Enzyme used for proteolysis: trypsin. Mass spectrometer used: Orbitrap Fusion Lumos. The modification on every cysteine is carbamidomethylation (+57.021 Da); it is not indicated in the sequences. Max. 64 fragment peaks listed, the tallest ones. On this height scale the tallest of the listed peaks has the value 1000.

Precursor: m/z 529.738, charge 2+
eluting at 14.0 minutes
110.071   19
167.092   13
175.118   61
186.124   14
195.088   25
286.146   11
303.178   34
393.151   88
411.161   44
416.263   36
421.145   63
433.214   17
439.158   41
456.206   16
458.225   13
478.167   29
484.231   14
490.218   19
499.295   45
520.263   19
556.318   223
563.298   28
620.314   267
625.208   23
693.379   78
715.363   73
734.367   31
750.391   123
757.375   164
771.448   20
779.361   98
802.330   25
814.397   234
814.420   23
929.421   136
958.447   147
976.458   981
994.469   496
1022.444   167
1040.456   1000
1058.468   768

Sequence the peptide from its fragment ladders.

Neutral precursor mass: 1057.461 Da, from m/z 529.738 at charge 2+.

y series, C-terminal residue first, counted from water plus a proton (19.018):
y1 175.118: +156.100 = R
y2 303.178: +128.060 = Q
y3 416.263: +113.085 = L/I
y4 563.298: +147.035 = M(+15.99)
y5 620.314: +57.016 = G
y6 757.375: +137.061 = H
y7 814.397: +57.022 = G
y8 929.421: +115.024 = D
From the end of the y ladder to the whole peptide (MH+): 129.05 = E

EDGHGM(ox)IQR matches; calculated mass 1057.461 Da. The mass differences alone cannot distinguish L from I.

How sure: 0.99
Annotated peaks: 110.071 is imm. H, 175.118 is y1, 286.146 is y2-NH3, 303.178 is y2, 411.161 is a4, 416.263 is y3, 421.145 is b4-H2O, 439.158 is b4, 456.206 is y8-H2O++, 478.167 is b5-H2O, 499.295 is y4-CH4SO, 556.318 is y5-CH4SO, 563.298 is y4, 620.314 is y5, 625.208 is b6-H2O, 693.379 is y6-CH4SO, 757.375 is y6, 814.397 is y7, 929.421 is y8, 1058.468 is prec